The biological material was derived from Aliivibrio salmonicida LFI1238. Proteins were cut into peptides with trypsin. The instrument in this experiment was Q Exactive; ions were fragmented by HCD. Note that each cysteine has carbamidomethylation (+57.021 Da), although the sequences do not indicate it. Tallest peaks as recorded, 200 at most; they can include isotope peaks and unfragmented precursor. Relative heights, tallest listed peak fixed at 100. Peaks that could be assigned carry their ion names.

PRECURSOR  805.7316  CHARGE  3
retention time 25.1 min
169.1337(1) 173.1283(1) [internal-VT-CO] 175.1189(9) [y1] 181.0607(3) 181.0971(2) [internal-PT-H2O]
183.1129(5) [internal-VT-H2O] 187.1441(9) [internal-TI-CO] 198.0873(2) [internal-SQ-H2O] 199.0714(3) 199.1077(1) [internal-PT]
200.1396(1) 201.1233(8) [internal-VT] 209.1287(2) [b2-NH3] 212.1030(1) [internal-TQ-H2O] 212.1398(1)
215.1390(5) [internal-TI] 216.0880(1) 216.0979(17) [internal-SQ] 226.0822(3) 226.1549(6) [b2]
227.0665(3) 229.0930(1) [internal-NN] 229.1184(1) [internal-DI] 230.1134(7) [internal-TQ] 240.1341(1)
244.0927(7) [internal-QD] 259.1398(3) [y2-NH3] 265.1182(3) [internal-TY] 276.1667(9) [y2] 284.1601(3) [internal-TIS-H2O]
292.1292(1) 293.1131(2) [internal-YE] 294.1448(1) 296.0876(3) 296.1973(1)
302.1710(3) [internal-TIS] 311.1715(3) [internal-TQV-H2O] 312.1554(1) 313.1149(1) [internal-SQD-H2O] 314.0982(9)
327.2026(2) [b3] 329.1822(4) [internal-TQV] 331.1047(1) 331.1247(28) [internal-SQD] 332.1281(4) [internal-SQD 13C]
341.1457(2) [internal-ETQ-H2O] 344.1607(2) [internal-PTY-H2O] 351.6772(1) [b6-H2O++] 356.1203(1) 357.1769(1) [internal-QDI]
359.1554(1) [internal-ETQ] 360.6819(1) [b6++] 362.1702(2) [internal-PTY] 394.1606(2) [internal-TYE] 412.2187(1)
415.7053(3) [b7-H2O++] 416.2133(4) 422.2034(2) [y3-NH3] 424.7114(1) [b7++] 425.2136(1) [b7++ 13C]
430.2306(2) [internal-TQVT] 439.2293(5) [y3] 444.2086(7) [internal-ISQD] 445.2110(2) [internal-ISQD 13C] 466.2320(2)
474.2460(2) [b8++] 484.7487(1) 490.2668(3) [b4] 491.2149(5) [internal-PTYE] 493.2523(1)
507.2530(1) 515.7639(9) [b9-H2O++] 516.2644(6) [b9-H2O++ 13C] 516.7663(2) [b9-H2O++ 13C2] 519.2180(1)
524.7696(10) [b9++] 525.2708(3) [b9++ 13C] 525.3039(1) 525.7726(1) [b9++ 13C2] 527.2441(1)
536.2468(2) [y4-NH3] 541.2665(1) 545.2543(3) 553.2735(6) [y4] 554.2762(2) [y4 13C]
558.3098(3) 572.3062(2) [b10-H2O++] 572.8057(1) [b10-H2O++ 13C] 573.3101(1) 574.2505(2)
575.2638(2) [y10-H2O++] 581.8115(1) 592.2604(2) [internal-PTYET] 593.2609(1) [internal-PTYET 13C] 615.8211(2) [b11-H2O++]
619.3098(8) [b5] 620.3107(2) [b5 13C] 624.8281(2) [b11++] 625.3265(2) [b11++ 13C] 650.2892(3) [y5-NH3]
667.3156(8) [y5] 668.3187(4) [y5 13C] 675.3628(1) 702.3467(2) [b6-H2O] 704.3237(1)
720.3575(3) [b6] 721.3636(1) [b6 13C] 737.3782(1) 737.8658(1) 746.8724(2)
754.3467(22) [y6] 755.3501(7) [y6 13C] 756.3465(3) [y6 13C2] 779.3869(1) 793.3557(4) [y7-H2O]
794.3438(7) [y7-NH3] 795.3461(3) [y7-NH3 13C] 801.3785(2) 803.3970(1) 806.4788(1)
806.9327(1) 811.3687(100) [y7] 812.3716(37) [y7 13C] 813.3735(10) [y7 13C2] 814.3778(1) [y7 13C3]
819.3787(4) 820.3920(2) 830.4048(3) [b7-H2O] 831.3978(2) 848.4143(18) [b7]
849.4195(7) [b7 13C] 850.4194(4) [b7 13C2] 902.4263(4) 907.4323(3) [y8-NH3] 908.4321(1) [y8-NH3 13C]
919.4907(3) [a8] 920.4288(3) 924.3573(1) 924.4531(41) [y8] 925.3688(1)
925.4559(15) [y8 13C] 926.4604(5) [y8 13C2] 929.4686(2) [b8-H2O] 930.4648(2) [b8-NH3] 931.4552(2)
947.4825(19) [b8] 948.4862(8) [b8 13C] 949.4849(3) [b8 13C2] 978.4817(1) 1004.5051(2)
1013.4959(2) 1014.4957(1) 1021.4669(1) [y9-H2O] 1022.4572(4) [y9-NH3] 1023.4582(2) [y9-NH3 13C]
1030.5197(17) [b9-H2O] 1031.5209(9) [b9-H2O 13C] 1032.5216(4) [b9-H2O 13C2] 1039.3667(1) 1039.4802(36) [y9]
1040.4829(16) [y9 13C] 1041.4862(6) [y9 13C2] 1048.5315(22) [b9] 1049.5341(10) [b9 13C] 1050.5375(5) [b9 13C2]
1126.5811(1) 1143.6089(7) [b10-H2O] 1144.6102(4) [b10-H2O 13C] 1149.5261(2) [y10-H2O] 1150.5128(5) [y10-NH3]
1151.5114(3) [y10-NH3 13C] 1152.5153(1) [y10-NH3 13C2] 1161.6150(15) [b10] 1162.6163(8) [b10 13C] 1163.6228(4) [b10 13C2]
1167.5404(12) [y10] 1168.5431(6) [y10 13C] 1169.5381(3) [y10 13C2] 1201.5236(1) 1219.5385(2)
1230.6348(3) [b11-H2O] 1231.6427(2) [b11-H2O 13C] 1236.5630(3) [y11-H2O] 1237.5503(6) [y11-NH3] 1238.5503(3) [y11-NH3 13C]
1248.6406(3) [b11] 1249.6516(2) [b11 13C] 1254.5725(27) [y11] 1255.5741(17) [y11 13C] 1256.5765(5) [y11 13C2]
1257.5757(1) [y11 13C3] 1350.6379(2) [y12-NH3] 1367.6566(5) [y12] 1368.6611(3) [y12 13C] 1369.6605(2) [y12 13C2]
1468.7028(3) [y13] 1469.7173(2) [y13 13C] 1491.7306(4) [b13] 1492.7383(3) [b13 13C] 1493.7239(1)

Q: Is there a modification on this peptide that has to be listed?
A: No modification to report.

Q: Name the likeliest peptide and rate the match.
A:
1. KPTYETQVTISQDIGSNNYTR: 99%

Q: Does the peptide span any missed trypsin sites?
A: Zero missed sites.

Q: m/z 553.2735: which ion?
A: m/z 553.2735 is identified as y4, representing the last 4 residues (NYTR), charge 1+.